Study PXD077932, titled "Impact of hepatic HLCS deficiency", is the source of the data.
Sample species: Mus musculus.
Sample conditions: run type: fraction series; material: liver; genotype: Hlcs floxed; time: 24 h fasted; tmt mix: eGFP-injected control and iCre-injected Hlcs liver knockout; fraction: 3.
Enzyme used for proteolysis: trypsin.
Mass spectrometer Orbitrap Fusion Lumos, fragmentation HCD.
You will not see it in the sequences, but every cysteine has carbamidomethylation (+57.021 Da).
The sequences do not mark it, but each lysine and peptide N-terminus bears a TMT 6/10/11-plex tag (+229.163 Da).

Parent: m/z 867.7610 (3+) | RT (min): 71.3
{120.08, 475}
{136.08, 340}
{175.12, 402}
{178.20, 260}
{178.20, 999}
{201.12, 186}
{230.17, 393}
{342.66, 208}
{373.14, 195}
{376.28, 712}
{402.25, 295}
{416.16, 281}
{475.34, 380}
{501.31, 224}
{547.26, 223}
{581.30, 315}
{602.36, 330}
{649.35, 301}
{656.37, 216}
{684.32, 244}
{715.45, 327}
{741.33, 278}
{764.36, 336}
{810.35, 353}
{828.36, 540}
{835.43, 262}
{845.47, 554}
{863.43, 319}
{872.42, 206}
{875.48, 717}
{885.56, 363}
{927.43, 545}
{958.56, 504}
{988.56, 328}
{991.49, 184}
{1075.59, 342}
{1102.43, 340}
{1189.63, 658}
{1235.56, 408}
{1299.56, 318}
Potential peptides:
* M[Oxidation]GFCSVQEDINSLCLTVVQR (confidence 0.99)
Elemental formula: C106[13C]4H182N29[15N]O36S3; Monoisotopic mass: 2600.2600 Da; Matched intensity: 57%; Cleavages seen: 14 of 19; Stretches of unproven order: M1-F3, Q7-D9, V18-Q19
Assignments: 875.48 is y7, 1189.63 is y10, 927.43 is b6, 828.36 is b5, 120.08 is imm. F, 1235.56 is b9-CH4SO, 175.12 is y1, 230.17 is cleaved tag, 810.35 is b5-H2O, 1075.59 is y9, 764.36 is b5-CH4SO, 602.36 is y5, 988.56 is y8, 715.45 is y6, 863.43 is b6-CH4SO, 1299.56 is b9, 581.30 is b3, 402.25 is y3, 741.33 is b4, 501.31 is y4, 373.14 is int. QED, 201.12 is int. SL, 991.49 is b7-CH4SO